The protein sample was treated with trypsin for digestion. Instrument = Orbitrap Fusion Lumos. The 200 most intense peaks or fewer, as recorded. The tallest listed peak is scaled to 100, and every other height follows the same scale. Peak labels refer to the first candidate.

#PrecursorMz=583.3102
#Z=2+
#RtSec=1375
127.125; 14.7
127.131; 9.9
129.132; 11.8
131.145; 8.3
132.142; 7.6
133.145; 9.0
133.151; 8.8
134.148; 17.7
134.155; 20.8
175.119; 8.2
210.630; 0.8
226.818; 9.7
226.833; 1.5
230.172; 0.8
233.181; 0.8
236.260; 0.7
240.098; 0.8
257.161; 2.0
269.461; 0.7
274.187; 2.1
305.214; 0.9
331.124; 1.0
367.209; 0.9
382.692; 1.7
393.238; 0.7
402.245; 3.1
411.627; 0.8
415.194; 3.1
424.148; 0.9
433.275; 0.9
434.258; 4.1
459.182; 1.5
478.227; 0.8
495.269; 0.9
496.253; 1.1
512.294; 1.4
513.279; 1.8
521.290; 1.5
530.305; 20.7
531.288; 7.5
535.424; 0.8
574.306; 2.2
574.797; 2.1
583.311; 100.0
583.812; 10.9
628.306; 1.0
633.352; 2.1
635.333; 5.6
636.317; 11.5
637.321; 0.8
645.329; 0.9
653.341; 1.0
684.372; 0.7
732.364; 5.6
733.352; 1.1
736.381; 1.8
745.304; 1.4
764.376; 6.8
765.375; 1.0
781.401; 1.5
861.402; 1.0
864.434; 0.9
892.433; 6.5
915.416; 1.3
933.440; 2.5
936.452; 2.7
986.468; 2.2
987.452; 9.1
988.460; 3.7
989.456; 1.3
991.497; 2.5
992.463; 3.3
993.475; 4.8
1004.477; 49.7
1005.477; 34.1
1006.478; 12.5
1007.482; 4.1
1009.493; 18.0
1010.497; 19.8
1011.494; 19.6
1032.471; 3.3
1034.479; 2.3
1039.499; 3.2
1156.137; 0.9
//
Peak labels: y1 +R 175.119 | y2 +V 274.187 | y3 +Q 402.245 | y4 +Q 530.305 | y5 +D 645.329 | y6 +S 732.364 | b1 +(tmtpro)-Q(deam) 434.258 | b2 +S 521.290 | b3 +D 636.317 | b4 +Q 764.376 | b5 +Q 892.433 | b6 +V 991.497 | y2-NH3 257.161 | y4-H2O 512.294 | y4-NH3 513.279 | y5-NH3 628.306 | a4 736.381 | a5 864.434 | p-H2O^2 574.306 | p-NH3^2 574.797 | p^2 583.311 | internal SDQ 331.124 | internal SDQQ 459.182 | tag ion 305.214 | reporter 127.125 | reporter 127.131 | reporter 129.132 | reporter 131.145 | reporter 132.142 | reporter 133.145 | reporter 133.151 | reporter 134.148 | reporter 134.155 | p^2 iso1 583.812 | b3 iso1 637.321 | b4 iso1 765.375
Putative IDs:
  (tmtpro)-Q(deam)SDQQVR, confident, 98%
Modified residues: a TMTpro tag on the N-terminus and deamidation on Q1
Calculated mass: 1164.6060 Da
Precursor error: -0.1 ppm
Explained intensity: 56%
Bond coverage: 6 of 6
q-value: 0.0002
Observed mass: 1164.606 Da
Stretches of unproven order: none